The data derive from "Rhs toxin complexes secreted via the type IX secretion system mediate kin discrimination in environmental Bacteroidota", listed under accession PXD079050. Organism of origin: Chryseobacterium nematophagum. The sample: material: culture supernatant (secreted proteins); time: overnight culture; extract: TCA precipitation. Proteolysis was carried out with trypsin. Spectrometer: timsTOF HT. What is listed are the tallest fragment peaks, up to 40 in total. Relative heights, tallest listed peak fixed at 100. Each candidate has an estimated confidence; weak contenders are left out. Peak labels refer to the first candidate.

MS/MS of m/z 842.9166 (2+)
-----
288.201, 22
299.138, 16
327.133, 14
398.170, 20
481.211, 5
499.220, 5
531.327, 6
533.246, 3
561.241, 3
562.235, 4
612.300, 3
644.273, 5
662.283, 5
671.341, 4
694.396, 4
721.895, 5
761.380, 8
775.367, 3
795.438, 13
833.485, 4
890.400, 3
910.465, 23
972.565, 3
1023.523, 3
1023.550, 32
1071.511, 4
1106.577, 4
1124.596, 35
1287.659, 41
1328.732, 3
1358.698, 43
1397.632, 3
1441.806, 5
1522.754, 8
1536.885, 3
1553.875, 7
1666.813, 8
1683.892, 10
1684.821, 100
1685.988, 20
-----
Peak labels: parent+ at 1684.821, y11+ at 1358.698, y10+ at 1287.659, y9+ at 1124.596, y8+ at 1023.550, y7+ at 910.465, y2+ at 288.201, b3+ at 398.170, a2+ at 299.138, b2+ at 327.133, y6+ at 795.438, y12++ at 761.380, y4+ at 531.327, b5+ at 662.283, b5-H2O+ at 644.273, int. YAYT at 499.220, y11-NH3++ at 671.341, y5+ at 694.396, y9-H2O+ at 1106.577, b4+ at 561.241, b6+ at 775.367, b7+ at 890.400, b11+ at 1397.632
Top candidate: YYAYTIDTYKDIR [99%]
Modified residues: none
Elemental formula: C79H113N17O24
Intensity explained: 81%
Measured neutral mass: 1683.819 Da
Residues whose order the peaks leave open: K10-D11, I12-R13